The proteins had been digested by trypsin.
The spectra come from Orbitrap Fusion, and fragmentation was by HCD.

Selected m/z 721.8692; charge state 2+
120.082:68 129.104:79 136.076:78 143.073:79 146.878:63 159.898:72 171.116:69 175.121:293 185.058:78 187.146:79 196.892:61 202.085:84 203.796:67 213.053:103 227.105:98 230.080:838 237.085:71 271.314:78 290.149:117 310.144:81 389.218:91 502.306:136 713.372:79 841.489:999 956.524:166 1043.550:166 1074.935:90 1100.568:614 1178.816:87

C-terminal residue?
Residue: arginine (R).

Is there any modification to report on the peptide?
Negative.

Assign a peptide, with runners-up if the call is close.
{"DNLGSDPEIIVDR": "99%"}

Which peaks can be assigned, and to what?
175.121: y1, 290.149: y2, 389.218: y3, 502.306: y4, 841.489: y7, 956.524: y8, 1043.550: y9, 1100.568: y10, 230.080: b2, 213.053: b2-NH3, 202.085: a2, 171.116: internal-LG, 227.105: internal-PE